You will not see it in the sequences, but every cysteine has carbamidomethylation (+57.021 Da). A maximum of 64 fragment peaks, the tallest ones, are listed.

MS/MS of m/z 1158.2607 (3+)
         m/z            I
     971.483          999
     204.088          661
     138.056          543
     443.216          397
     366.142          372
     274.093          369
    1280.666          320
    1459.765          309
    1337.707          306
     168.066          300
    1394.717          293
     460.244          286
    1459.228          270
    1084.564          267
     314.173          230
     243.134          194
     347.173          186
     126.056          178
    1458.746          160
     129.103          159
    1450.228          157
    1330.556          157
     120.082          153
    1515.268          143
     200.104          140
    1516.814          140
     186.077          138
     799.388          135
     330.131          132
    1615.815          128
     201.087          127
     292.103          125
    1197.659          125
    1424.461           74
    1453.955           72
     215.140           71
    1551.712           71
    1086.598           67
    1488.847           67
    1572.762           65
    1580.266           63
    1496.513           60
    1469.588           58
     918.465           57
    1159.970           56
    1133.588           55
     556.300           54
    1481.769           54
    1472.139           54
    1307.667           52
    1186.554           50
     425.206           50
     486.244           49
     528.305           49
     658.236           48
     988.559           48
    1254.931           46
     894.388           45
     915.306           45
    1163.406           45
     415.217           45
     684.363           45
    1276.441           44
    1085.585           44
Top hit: IEAELQDICNDVLELLDKYLIPNATQPESK picked at isotope +1
P(correct): 90%
Formula: C152H247N37O53S; Theoretical neutral mass: 3470.7491 Da; Intensity explained: 42%; From protein: 14-3-3 protein beta/alpha (YWHAB, P31946); Residues: 88-117; Observed mass: 3471.760 Da (M+1 peak); Residues the ladder does not order: I1-E2, C9-N10, D11-Y19, P22-Q26, P27-K30
Fragment assignments:
* 460.24 = y4
* 971.48 = y9
* 486.24 = y9^2
* 1084.56 = y10
* 1197.66 = y11
* 1280.67 = y22^2
* 1394.72 = y24^2
* 1458.75 = y25^2
* 1515.27 = y26^2
* 243.13 = b2
* 314.17 = b3
* 443.22 = b4
* 556.30 = b5
* 684.36 = b6
* 799.39 = b7
* 1186.55 = b10
* 129.10 = y1-H2O
* 1450.23 = y25-NH3^2
* 425.21 = b4-H2O
* 215.14 = a2
* 528.31 = a5
* 330.13 = EAE internal

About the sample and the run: The sample material stems from Homo sapiens. Serum-free conditioned medium was filtered, concentrated (10 kDa cutoff), dissolved in urea/thiourea, reduced, alkylated, trypsin digested and desalted on C18 StageTips. 4 h gradient on a 50 cm C18 EasySpray column, Q Exactive top10 DDA. Protein digestion was performed with trypsin. Fragmentation was carried out by HCD.